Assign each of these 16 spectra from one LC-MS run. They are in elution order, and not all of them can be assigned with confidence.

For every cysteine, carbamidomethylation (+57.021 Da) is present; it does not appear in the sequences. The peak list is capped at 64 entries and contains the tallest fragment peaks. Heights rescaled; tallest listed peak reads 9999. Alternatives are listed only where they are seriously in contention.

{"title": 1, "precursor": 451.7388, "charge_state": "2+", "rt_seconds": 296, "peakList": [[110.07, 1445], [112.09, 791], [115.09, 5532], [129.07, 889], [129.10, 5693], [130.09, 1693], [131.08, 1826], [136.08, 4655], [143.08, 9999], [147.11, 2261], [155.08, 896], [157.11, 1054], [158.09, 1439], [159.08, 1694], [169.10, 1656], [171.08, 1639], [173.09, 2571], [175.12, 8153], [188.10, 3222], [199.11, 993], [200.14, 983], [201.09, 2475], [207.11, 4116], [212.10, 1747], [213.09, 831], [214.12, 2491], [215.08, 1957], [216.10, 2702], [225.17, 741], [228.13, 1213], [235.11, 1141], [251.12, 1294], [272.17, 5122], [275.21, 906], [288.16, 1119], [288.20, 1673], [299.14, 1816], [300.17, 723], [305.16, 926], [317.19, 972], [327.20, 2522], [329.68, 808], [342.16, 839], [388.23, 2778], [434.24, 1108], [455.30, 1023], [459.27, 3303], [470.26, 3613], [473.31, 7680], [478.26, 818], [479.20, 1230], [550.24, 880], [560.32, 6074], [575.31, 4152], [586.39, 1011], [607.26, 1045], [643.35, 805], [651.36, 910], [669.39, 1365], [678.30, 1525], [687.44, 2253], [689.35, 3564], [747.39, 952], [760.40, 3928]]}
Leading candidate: AAAETAAAAR (almost certain, 99%)
Backbone bonds with an ion: 7 of 9 | Taxon: Chlamydomonas reinhardtii | Order not fixed by the main ion series: none
Peaks accounted for:
112.09: R-NH3 immonium
115.09: a2
143.08: b2
157.11: y1-H2O
158.09: y1-NH3
175.12: y1
214.12: b3
300.17: y3-NH3
317.19: y3
388.23: y4
459.27: y5
560.32: y6
689.35: y7
760.40: y8

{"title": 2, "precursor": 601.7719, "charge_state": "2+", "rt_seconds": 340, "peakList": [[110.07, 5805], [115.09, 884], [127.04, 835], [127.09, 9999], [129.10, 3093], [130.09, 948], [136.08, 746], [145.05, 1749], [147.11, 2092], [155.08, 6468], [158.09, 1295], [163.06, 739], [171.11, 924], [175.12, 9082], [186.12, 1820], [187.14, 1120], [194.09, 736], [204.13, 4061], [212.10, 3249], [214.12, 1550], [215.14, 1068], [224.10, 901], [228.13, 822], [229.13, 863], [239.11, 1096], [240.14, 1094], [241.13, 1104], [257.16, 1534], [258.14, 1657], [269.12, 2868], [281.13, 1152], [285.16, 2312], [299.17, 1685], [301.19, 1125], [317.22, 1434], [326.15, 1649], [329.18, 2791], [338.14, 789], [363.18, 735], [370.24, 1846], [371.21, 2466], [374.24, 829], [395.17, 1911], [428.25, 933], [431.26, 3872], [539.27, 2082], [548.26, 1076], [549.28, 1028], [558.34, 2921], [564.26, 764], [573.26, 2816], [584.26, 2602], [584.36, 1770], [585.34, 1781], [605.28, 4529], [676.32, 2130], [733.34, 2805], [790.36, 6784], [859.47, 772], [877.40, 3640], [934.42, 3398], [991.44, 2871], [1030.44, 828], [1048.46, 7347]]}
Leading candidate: GPGGGSGGAGGGAGMR (almost certain, 99%)
Backbone bonds with an ion: 12 of 15 | Taxon: Chlamydomonas reinhardtii | Order not fixed by the main ion series: G11-A13, G14-M15
Peaks accounted for:
127.09: a2
155.08: b2
158.09: y1-NH3
175.12: y1
194.09: b3-H2O
212.10: b3
241.13: a4
269.12: b4
326.15: b5
363.18: y3
395.17: b6-H2O
548.26: y6
564.26: y15-H2O^2
573.26: y15^2
605.28: y7
676.32: y8
733.34: y9
790.36: y10
877.40: y11
934.42: y12
991.44: y13
1030.44: y14-H2O
1048.46: y14

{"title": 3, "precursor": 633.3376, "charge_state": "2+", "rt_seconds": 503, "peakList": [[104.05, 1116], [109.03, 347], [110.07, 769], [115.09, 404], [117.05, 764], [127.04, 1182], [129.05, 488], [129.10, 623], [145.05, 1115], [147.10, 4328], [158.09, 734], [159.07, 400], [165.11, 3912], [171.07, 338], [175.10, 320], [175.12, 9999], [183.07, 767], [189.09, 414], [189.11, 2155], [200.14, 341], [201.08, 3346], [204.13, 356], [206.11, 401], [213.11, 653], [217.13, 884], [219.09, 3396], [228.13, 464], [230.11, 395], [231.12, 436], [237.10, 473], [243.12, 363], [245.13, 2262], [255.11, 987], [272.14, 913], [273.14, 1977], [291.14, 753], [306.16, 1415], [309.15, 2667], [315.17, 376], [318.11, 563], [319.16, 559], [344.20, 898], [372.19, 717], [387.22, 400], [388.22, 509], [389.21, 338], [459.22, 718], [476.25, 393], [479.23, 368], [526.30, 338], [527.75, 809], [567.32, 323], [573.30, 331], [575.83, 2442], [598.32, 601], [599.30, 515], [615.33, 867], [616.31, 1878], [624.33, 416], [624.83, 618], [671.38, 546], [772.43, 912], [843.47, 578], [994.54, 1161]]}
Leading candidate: DRPTATAALGHR (highly likely, 85%)
Backbone bonds with an ion: 3 of 11 | Taxon: Chlamydomonas reinhardtii | Order not fixed by the main ion series: P3-H11
Peaks accounted for:
110.07: H immonium
158.09: y1-NH3
175.12: y1
255.11: b2-NH3
272.14: b2
315.17: internal ATAA
567.32: y11-NH3^2
575.83: y11^2
624.33: precursor-H2O^2
624.83: precursor-NH3^2
994.54: y10

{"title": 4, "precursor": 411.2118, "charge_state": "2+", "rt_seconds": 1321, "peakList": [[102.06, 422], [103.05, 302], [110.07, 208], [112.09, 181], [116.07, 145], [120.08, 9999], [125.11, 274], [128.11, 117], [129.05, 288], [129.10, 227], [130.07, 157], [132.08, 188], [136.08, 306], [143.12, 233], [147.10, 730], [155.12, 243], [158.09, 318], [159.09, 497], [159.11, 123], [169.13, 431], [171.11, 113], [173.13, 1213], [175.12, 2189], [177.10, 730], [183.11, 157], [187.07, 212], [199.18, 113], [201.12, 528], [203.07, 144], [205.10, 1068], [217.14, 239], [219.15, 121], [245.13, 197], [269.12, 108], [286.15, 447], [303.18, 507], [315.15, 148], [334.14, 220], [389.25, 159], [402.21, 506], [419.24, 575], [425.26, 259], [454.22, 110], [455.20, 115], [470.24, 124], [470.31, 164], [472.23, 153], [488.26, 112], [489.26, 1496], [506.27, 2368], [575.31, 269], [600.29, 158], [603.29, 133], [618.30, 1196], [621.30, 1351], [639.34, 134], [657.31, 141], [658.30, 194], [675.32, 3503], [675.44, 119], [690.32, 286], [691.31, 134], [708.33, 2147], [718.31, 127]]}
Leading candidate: LSDSPFR (almost certain, 99%)
Backbone bonds with an ion: 5 of 6 | Order not fixed by the main ion series: P5-F6
Peaks accounted for:
112.09: R-NH3 immonium
120.08: F immonium
158.09: y1-NH3
173.13: a2
175.12: y1
183.11: b2-H2O
201.12: b2
203.07: internal SD
217.14: internal PF-CO
245.13: internal PF
402.21: y3-NH3
419.24: y3
488.26: y4-H2O
506.27: y4
603.29: y5-H2O
621.30: y5
690.32: y6-H2O
708.33: y6

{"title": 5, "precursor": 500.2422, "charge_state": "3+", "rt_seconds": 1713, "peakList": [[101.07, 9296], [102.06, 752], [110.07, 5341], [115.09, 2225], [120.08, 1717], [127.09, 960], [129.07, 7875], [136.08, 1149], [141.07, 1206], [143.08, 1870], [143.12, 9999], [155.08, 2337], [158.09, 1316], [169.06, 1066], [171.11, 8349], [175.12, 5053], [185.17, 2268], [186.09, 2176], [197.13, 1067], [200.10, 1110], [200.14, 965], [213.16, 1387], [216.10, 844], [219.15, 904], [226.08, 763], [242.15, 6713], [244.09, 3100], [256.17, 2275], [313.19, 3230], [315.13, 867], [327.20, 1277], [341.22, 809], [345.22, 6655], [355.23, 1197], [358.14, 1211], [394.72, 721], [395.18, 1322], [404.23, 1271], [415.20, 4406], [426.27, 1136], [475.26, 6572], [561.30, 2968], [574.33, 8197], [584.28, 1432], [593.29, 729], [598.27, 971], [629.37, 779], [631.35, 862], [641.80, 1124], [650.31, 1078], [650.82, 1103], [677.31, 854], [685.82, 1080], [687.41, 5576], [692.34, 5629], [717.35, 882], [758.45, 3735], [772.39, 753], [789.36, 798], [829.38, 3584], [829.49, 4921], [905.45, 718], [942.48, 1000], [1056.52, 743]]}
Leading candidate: GAANENIHMTDGIR (almost certain, 99%)
Backbone bonds with an ion: 10 of 13 | Taxon: Chlamydomonas reinhardtii | Order not fixed by the main ion series: G1-A2, T10-D11, G12-I13
Peaks accounted for:
101.07: a2
102.06: E immonium
110.07: H immonium
129.07: b2
158.09: y1-NH3
175.12: y1
200.10: b3
315.13: internal ANE
345.22: y3
358.14: internal NEN
395.18: b8-H2O^2
415.20: y7^2
561.30: y5
584.28: y10-H2O^2
593.29: y10^2
641.80: y11-NH3^2
650.31: y11^2
677.31: y12-NH3^2
685.82: y12^2
692.34: y6
789.36: b8-H2O
942.48: y8
1056.52: y9
Looks chimeric with: AVAALVAQTR, 2+, precursor 500.30. Ions: b2 171.11, b3 242.15, b4 313.19, y3 404.23, b5 426.27, y4 475.26, y5 574.33, y6 687.41, y7 758.45, y8 829.49

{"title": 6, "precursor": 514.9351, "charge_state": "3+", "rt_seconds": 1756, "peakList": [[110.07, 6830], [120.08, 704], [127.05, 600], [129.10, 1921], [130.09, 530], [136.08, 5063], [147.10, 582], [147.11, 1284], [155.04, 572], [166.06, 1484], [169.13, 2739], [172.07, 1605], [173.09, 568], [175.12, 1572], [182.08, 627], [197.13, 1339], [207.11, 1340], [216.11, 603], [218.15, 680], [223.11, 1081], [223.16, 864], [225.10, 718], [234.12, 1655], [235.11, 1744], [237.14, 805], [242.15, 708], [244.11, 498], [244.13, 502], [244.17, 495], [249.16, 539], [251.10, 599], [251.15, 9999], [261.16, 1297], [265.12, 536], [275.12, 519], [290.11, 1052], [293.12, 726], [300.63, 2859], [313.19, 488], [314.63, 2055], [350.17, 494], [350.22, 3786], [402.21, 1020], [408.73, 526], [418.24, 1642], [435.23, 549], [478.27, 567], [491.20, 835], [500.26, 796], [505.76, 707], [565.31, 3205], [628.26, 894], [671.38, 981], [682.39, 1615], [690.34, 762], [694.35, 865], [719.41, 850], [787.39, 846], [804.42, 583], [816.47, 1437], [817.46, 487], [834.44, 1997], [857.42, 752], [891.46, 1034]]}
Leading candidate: HHDTHVPSMLAVAK (almost certain, 99%)
Backbone bonds with an ion: 7 of 13 | Order not fixed by the main ion series: D3-T4, S8-V12
Peaks accounted for:
110.07: H immonium
129.10: y1-H2O
130.09: y1-NH3
147.11: y1
218.15: y2
275.12: b2
314.63: b5^2
408.73: y8^2
491.20: b4
628.26: b5
719.41: y7
816.47: y8
Looks chimeric with: GNYEFGVSR, 2+, precursor 514.74. Ions: b2 172.07, y1 175.12, y4 418.24, y5 565.31, y6 694.35, y7 857.42

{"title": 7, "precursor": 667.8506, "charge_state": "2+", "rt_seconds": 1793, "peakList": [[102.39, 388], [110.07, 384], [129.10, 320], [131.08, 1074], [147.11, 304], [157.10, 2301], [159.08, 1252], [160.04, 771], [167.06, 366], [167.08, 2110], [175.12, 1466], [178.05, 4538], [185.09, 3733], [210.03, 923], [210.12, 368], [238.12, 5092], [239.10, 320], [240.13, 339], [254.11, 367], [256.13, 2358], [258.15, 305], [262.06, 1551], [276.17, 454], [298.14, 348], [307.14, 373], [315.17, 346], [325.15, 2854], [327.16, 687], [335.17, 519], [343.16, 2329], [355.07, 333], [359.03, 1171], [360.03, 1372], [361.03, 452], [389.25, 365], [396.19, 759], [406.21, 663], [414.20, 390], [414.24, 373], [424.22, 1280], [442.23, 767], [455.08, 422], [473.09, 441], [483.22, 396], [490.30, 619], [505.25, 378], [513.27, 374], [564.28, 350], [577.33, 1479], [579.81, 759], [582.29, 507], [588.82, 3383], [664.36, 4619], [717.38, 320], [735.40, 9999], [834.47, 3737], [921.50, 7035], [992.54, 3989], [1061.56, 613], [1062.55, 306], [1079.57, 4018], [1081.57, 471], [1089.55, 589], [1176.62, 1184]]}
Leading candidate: ASPSASVASSTLTR (almost certain, 99%)
Backbone bonds with an ion: 12 of 13 | Order not fixed by the main ion series: A1-S2
Peaks accounted for:
131.08: a2
157.10: internal SP-CO
159.08: b2
167.08: internal SP-H2O
175.12: y1
185.09: internal SP
238.12: b3-H2O
240.13: internal ASV-H2O
256.13: b3
258.15: internal ASV
276.17: y2
315.17: a4
325.15: b4-H2O
343.16: b4
389.25: y3
396.19: b5-H2O
414.20: b5
442.23: internal PSASV
483.22: b6-H2O
490.30: y4
513.27: internal PSASVA
577.33: y5
579.81: y12-H2O^2
582.29: b7-H2O
588.82: y12^2
664.36: y6
735.40: y7
834.47: y8
921.50: y9
992.54: y10
1061.56: y11-H2O
1062.55: y11-NH3
1079.57: y11
1176.62: y12

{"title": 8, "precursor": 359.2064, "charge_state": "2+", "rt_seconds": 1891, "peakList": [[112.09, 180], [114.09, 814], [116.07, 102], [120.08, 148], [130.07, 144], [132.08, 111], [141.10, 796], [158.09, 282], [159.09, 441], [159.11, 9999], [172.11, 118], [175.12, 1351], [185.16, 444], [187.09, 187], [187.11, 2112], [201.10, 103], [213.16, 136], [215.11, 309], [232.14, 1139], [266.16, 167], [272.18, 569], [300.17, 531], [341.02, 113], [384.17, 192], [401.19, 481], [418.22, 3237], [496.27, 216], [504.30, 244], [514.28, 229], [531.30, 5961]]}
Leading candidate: unassigned

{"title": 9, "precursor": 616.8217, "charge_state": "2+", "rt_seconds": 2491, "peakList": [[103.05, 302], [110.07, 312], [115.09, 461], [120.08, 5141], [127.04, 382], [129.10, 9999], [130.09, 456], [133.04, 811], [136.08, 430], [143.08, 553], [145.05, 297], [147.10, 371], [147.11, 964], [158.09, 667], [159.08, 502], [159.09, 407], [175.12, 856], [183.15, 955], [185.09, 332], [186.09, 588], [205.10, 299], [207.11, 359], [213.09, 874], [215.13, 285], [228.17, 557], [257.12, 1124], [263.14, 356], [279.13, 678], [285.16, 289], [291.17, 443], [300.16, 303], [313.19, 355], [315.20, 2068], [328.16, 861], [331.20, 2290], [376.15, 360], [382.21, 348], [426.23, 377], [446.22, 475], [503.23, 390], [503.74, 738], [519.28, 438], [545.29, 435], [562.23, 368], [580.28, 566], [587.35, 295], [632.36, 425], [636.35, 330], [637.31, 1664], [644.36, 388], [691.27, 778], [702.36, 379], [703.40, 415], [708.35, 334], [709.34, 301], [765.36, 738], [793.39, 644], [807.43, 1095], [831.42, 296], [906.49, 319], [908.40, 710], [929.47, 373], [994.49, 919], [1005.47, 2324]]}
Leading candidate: KVPDYWEPAK (almost certain, 99%)
Backbone bonds with an ion: 4 of 9 | Taxon: Chlamydomonas reinhardtii | Order not fixed by the main ion series: K1-V2, P3-D4, Y5-E7, P8-A9
Peaks accounted for:
129.10: y1-H2O
130.09: y1-NH3
136.08: Y immonium
147.11: y1
159.09: W immonium
228.17: b2
315.20: y3
426.23: y4-H2O
503.23: y8^2
793.39: y6
1005.47: y8

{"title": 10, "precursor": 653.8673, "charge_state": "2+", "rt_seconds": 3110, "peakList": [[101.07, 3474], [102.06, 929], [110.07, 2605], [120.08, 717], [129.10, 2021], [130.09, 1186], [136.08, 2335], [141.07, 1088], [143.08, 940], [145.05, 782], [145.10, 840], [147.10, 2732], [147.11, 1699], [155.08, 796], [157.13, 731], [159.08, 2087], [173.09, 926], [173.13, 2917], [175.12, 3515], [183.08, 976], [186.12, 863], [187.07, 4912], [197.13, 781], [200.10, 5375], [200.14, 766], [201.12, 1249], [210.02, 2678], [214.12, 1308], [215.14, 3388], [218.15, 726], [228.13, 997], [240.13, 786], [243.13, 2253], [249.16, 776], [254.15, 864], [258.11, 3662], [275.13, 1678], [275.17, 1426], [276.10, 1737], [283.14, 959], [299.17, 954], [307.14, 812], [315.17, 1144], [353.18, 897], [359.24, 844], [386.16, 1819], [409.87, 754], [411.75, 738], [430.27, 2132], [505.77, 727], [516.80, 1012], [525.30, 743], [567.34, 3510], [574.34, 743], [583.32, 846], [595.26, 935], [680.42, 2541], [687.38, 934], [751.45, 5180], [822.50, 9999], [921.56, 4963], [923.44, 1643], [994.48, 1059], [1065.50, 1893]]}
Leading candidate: GEAQVAALHAALR (almost certain, 99%)
Backbone bonds with an ion: 10 of 12 | Order not fixed by the main ion series: G1-E2, A11-L12
Peaks accounted for:
101.07: Q immonium
102.06: E immonium
110.07: H immonium
143.08: internal AA
159.08: a2
175.12: y1
187.07: b2
200.10: internal AQ
200.14: internal QV-CO
228.13: internal QV
258.11: b3
299.17: internal AQV
359.24: y3
386.16: b4
411.75: y8^2
430.27: y4
516.80: y10-NH3^2
567.34: y5
680.42: y6
751.45: y7
822.50: y8
921.56: y9

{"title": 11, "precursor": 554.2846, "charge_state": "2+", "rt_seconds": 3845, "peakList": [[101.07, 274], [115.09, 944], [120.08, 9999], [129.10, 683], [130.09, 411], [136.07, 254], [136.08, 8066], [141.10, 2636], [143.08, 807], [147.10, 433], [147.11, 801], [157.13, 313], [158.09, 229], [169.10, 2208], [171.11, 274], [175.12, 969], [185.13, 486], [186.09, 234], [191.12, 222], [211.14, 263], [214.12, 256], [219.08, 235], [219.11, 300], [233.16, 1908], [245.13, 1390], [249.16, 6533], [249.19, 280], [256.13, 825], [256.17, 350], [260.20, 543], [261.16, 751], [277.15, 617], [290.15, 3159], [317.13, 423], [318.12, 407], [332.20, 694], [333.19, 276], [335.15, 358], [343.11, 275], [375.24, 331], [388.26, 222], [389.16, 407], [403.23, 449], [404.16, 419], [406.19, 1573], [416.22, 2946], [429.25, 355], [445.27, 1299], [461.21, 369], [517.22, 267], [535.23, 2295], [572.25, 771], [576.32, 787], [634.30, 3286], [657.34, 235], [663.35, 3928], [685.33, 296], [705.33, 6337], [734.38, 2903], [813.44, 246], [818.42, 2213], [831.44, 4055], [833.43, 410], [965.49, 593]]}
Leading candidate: AAFLAVEACR (almost certain, 99%)
Backbone bonds with an ion: 8 of 9 | Order not fixed by the main ion series: none
Peaks accounted for:
115.09: a2
120.08: F immonium
143.08: b2
158.09: y1-NH3
175.12: y1
290.15: b3
318.12: y2-NH3
332.20: internal AFL
335.15: y2
375.24: a4
389.16: y3-NH3
403.23: b4
406.19: y3
535.23: y4
634.30: y5
705.33: y6
818.42: y7
965.49: y8
Looks chimeric with: YLPASMGQLK, 2+, precursor 554.30. Ions: y1 147.11, y2 260.20, b2 277.15, y3 388.26, y4 445.27, y5 576.32, y6 663.35, y7 734.38, y8 831.44

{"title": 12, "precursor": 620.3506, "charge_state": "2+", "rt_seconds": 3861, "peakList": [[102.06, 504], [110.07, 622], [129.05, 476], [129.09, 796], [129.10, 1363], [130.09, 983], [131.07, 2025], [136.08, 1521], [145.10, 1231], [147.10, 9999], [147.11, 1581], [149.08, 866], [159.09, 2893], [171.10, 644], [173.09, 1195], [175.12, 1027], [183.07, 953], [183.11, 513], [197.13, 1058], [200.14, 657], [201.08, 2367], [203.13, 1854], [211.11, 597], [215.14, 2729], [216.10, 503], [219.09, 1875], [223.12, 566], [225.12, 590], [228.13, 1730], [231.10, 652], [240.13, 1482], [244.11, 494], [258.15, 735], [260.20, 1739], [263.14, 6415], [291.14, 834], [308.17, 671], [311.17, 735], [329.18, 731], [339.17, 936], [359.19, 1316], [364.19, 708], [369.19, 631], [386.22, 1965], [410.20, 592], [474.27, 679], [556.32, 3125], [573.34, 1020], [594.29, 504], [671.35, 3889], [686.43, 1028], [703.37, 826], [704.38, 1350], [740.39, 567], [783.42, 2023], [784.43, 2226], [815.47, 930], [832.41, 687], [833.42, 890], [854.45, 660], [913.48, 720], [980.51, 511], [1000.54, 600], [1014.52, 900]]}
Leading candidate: TALTLHEVDIK (highly likely, 90%)
Backbone bonds with an ion: 4 of 10 | Taxon: Chlamydomonas reinhardtii | Order not fixed by the main ion series: T1-A2, L3-L5, H6-D9
Peaks accounted for:
102.06: E immonium
110.07: H immonium
129.10: y1-H2O
130.09: y1-NH3
145.10: a2
147.11: y1
173.09: b2
260.20: y2
740.39: y6
980.51: b9

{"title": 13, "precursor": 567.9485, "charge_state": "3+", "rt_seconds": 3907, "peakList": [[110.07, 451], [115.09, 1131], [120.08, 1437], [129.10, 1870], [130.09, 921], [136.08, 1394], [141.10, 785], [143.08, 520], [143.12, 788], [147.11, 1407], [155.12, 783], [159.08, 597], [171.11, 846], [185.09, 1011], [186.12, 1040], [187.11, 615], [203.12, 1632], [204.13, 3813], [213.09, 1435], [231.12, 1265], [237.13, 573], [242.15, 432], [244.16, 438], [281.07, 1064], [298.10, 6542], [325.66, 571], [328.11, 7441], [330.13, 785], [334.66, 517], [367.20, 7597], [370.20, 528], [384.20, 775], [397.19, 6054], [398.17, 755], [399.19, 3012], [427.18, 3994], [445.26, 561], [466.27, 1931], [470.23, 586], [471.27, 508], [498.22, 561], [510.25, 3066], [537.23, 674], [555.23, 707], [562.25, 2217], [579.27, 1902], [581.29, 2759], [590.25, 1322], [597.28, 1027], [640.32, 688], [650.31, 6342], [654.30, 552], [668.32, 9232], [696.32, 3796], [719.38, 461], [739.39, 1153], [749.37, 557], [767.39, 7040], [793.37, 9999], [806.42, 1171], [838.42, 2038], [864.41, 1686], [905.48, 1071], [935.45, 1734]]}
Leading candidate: CHVISAVAAPDDVYGK (almost certain, 99%)
Backbone bonds with an ion: 13 of 15 | Order not fixed by the main ion series: C1-H2, V3-I4
Peaks accounted for:
110.07: H immonium
115.09: internal AA-CO
129.10: y1-H2O
130.09: y1-NH3
136.08: Y immonium
143.08: internal AA
143.12: internal AV-CO
147.11: y1
159.08: internal SA
171.11: internal AV
185.09: internal PD-CO
186.12: y2-H2O
187.11: y2-NH3
204.13: y2
213.09: internal PD
237.13: internal HV
242.15: internal AVA
298.10: b2
325.66: b6-H2O^2
328.11: internal PDD
330.13: internal DDV
334.66: b6^2
367.20: y3
384.20: b7^2
397.19: y7^2
427.18: internal PDDV
466.27: y4
510.25: b4
579.27: b5-H2O
581.29: y5
590.25: internal PDDVY
597.28: b5
640.32: a6
650.31: b6-H2O
668.32: b6
696.32: y6
739.39: a7
749.37: b7-H2O
767.39: b7
793.37: y7
838.42: b8
864.41: y8
935.45: y9

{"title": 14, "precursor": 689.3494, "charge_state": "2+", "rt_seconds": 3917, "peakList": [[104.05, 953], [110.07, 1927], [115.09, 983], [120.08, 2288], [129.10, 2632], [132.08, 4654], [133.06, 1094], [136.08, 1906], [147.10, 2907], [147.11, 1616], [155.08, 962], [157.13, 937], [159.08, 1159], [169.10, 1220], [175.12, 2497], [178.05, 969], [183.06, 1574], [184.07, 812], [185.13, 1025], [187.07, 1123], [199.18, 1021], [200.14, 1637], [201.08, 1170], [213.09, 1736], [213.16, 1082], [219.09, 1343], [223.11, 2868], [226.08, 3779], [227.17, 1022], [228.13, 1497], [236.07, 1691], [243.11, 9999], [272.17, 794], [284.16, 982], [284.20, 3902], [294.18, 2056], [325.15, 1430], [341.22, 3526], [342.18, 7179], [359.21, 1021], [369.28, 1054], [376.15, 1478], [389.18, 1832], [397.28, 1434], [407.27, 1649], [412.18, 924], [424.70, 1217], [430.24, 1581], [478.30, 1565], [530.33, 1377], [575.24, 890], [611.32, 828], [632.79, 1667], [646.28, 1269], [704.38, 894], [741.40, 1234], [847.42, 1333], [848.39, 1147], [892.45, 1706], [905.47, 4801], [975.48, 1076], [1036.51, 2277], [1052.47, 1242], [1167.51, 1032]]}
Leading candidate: NQVMPYDAQALK (highly likely, 90%)
Backbone bonds with an ion: 5 of 11 | Taxon: Chlamydomonas reinhardtii | Order not fixed by the main ion series: N1-Q2, P5-D7, A8-L11
Peaks accounted for:
104.05: M immonium
129.10: y1-H2O
136.08: Y immonium
147.11: y1
226.08: b2-NH3
243.11: b2
325.15: b3-NH3
342.18: b3
376.15: internal PYD
530.33: y5
575.24: internal PYDAQ
646.28: internal PYDAQA
905.47: y8
1036.51: y9

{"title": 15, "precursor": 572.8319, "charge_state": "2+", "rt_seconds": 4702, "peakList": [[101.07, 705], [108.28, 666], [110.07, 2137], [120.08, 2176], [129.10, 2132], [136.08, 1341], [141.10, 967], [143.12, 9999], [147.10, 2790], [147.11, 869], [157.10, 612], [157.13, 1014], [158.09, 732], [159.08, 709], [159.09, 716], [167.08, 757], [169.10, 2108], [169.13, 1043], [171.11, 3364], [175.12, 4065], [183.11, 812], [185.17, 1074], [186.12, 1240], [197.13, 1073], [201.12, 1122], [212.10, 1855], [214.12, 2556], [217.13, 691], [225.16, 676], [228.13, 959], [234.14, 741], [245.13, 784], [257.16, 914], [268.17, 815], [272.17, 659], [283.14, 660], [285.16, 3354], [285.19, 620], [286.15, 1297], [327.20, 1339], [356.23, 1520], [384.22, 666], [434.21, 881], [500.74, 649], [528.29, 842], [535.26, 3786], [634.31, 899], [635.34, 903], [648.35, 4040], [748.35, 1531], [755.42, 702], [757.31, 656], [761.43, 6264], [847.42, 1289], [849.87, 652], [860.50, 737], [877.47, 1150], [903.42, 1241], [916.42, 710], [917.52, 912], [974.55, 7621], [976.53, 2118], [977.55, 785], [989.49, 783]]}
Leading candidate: AVGGVLITMQR (almost certain, 99%)
Backbone bonds with an ion: 8 of 10 | Order not fixed by the main ion series: A1-V2, M9-Q10
Peaks accounted for:
101.07: Q immonium
129.10: internal VG-CO
143.12: a2
157.10: internal VG
158.09: y1-NH3
171.11: b2
175.12: y1
214.12: internal VGG
228.13: b3
257.16: a4
285.16: b4
286.15: y2-NH3
327.20: internal GGVL
356.23: a5
384.22: b5
434.21: y3
535.26: y4
648.35: y5
761.43: y6
860.50: y7
917.52: y8
974.55: y9

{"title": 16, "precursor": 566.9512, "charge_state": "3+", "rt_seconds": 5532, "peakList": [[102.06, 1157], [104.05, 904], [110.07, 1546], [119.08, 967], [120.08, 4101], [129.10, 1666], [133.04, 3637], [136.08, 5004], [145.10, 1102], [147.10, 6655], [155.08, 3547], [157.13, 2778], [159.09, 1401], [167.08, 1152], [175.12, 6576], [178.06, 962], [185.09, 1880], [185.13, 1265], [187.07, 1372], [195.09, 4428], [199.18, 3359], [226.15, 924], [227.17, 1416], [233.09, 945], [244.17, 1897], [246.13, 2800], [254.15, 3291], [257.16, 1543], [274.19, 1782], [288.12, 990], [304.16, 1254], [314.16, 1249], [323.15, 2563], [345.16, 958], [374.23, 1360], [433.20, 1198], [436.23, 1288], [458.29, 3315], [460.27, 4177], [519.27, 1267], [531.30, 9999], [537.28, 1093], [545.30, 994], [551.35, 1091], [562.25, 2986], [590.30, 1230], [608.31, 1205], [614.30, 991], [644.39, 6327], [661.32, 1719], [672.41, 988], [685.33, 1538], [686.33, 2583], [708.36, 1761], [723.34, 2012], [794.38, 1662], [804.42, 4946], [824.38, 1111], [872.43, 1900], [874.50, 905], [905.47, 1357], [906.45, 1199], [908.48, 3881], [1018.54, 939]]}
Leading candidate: GHQLTADATCIAWVR (almost certain, 99%)
Backbone bonds with an ion: 13 of 14 | Taxon: Chlamydomonas reinhardtii | Order not fixed by the main ion series: G1-H2
Peaks accounted for:
110.07: H immonium
133.04: C(cam) immonium
159.09: W immonium
175.12: y1
195.09: b2
257.16: y2-NH3
274.19: y2
288.12: internal TAD
323.15: b3
345.16: internal CIA
436.23: b4
460.27: y3
519.27: b5-H2O
531.30: y4
537.28: b5
590.30: b6-H2O
608.31: b6
644.39: y5
723.34: b7
794.38: b8
804.42: y6
905.47: y7

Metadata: Origin (species): Chlamydomonas reinhardtii. The sample was digested using trypsin. Instrument: Q Exactive HF (fragmentation by HCD).